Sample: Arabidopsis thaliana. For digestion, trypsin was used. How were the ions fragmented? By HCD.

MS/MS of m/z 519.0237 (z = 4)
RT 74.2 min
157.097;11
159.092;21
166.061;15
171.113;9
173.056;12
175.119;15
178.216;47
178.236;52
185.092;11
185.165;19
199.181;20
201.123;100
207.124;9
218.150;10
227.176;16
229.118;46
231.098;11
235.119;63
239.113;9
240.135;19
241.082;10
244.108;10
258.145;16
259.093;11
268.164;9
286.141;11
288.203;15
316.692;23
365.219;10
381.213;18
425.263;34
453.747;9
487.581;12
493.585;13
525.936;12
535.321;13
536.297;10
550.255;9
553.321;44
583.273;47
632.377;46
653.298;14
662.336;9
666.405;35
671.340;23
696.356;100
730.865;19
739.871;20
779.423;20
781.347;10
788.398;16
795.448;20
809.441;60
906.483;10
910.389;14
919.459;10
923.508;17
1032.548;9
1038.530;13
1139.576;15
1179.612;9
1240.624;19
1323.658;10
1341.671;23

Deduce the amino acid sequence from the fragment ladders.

The neutral mass calculated from the precursor m/z 519.0237 and charge 4+ is 2072.066 Da.

y series read C-terminus first; origin at water plus a proton (19.018):
y1 175.119: +156.101 = R
y2 288.203: +113.084 = L/I
y3 425.263: +137.060 = H
y4 553.321: +128.058 = Q
y5 666.405: +113.084 = L/I
y6 795.448: +129.043 = E
y7 923.508: +128.060 = Q
y8 1038.530: +115.022 = D
y9 1139.576: +101.046 = T
y10 1240.624: +101.048 = T
y11 1341.671: +101.047 = T
Gap between the last y ion and the whole peptide (MH+): 731.40 = a gap of unknown composition

For the b series, read from the N-terminus and start from a proton (1.007):
b2 173.056: +172.049 = a gap consistent with D + G
b3 286.141: +113.085 = L/I

b 286.141 plus y 1341.671 differs from the neutral mass plus two protons by 446.27 = a gap of unknown composition

Putting the steps together: [172.049 Da]L[446.27 Da]TTTDQELQHLR. This is not a full sequence. Read L as L or I.

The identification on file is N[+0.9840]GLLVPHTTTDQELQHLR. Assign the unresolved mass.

Gap 172.049 -> N[+0.9840]G (172.048)
Gap 446.27 -> LVPH (446.264)
Calculated mass 2072.065 Da; observed 2072.066 Da.

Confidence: fairly high, 95%
What each peak is: b2 (173.056); y1 (175.119); a3 (258.145); b3 (286.141); y2 (288.203); b4-H2O (381.213); y3 (425.263); y7-NH3(2+) (453.747); y12(3+) (493.585); y13(3+) (525.936); y4-NH3 (536.297); y4 (553.321); y11-H2O(2+) (662.336); y5 (666.405); y11(2+) (671.340); y12-H2O(2+) (730.865); y12(2+) (739.871); y13(2+) (788.398); y6 (795.448); y7-NH3 (906.483); y7 (923.508); y8 (1038.530); y9 (1139.576); y10 (1240.624); y11-H2O (1323.658); y11 (1341.671)